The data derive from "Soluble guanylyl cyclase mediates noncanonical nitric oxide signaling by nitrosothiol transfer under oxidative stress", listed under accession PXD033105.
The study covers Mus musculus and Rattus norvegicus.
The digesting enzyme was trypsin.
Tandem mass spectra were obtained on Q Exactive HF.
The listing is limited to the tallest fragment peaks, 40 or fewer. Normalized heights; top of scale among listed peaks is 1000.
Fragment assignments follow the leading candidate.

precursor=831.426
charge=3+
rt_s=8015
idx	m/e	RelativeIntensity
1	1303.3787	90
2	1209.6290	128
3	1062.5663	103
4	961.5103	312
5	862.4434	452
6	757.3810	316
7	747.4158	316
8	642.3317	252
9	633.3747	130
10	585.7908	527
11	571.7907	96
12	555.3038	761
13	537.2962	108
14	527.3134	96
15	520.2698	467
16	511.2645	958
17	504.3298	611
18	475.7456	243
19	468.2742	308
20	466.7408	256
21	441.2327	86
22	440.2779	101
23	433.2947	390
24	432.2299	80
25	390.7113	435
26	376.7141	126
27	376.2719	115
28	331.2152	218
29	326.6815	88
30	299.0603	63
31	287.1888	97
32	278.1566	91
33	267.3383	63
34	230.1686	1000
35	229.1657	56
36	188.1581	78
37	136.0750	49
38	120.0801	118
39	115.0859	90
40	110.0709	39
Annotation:
ion	m/z
y(1)	376.2719
y(2)	433.2947
y(3)	504.3298
y(4)	633.3747
y(5)	747.4158
y(6)	862.4434
y(7)	961.5103
y(8)	1062.5663
y(9)	1209.6290
b(1)	331.2152
b(2)	468.2742
b(3)	555.3038
b(3)++	278.1566
b(4)++	326.6815
b(5)++	390.7113
b(6)++	441.2327
b(8)++	520.2698
b(9)++	585.7908
b(10)++	642.3317
b(3)-H2O	537.2962
b(6)-H2O++	432.2299
b(7)-H2O++	475.7456
b(8)-H2O++	511.2645
b(12)-H2O++	757.3810
a(2)	440.2779
a(3)	527.3134
imm H	110.0709
imm F	120.0801
intact tag	230.1686
Proposed sequence: (+229.16)-THSPQTSAMLFTVDNEAGK(+229.16)
Confidence in the match: confident, 99%
PTMs: a TMT 6/10/11-plex tag on the N-terminus and a TMT 6/10/11-plex tag on K19; Chemical formula: C102[13C]8H176N26[15N]2O35S; Intensity explained: 89%; Bond coverage: 17 of 18; Order taken from the database: S7-A8